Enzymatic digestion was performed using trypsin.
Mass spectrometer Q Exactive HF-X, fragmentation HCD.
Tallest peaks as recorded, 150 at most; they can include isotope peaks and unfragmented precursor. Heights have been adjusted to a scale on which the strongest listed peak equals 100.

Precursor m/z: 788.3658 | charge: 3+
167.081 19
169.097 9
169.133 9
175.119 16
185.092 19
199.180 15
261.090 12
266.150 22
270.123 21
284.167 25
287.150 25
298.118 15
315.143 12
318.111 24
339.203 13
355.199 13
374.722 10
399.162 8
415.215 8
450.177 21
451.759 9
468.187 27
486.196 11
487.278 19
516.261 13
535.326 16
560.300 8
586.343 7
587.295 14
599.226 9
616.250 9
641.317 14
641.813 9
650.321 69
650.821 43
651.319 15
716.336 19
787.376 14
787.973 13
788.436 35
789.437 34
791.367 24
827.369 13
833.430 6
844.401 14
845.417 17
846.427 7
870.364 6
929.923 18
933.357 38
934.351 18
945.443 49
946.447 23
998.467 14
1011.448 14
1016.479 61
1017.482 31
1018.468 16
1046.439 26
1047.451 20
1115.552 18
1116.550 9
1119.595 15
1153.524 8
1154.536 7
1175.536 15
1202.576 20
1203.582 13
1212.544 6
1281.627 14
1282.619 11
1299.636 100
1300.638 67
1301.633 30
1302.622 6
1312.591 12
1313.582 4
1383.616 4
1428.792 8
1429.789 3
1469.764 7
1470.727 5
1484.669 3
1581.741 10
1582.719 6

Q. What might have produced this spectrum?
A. QWTSMMEGLPSVATQEATMHK (almost certain)

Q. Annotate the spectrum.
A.
ion	m/z
internal-PS-H2O	167.081
internal-PS	185.092
internal-ME	261.090
y(2)	284.167
a(2)	287.150
b(2)-NH3	298.118
b(2)	315.143
internal-MEG	318.111
internal-GLPS	355.199
b(3)-NH3	399.162
y(3)	415.215
b(4)-NH3	486.196
y(4)	516.261
y(5)	587.295
b(5)-H2O	616.250
y(12)-H2O^2+	641.317
y(12)-H2O^2+ 13C	641.813
y(12)^2+	650.321
y(12)^2+ 13C	650.821
y(12)^2+ 13C2	651.319
y(6)	716.336
y(15)-NH3^2+	791.367
y(7)-NH3	827.369
y(7)	844.401
b(8)-H2O	933.357
y(8)	945.443
y(8) 13C	946.447
y(9)-H2O	998.467
y(9)	1016.479
y(9) 13C	1017.482
b(9)-H2O	1046.439
b(9)-H2O 13C	1047.451
y(10)	1115.552
y(10) 13C	1116.550
y(11)	1202.576
y(11) 13C	1203.582
y(12)-H2O	1281.627
y(12)-H2O 13C	1282.619
y(12)	1299.636
y(12) 13C	1300.638
y(12) 13C2	1301.633
y(14)	1469.764
y(15)-NH3	1581.741

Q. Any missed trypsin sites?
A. Zero.

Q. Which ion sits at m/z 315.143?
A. The peak at m/z 315.143 is the ion b(2), which here means the first 2 residues (QW), charge 1+.